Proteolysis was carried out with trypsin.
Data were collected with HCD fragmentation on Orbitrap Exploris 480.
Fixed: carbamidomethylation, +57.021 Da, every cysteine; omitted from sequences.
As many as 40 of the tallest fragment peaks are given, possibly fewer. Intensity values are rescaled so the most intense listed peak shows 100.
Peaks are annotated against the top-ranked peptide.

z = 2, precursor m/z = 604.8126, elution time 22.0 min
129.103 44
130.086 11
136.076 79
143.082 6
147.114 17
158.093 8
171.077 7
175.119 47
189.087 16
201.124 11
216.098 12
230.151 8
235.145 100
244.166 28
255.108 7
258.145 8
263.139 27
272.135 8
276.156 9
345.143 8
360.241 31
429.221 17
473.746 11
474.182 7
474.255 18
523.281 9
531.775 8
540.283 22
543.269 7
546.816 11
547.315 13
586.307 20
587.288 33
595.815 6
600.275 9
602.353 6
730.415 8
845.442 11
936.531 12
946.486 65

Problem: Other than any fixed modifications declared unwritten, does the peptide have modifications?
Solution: No, none.

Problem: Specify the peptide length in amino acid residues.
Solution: The peptide is 10 residues long.

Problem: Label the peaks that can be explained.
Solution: 147.11 is y1, 244.17 is y2, 602.35 is y5, 730.42 is y6, 845.44 is y7, 946.49 is y8, 473.75 is y8^2+, 523.28 is y9^2+, 263.14 is b2, 129.10 is y1-H2O, 130.09 is y1-NH3, 235.15 is a2, 201.12 is int(VT), 230.15 is int(TK), 345.14 is int(TDQ), 474.18 is int(TDQE), 136.08 is Imm-Y

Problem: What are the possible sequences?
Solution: YVTDQETKPK (confidence 99%)

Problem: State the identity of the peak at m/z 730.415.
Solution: mz=730.415; ion=y6; description=the last 6 residues (QETKPK), charge 1+

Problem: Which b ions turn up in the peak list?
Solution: b2.

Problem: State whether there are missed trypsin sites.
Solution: Zero missed sites.

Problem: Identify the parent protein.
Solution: Mitotic checkpoint protein BUB3 (101738254, A0A8R1WI14), residues 323 to 332.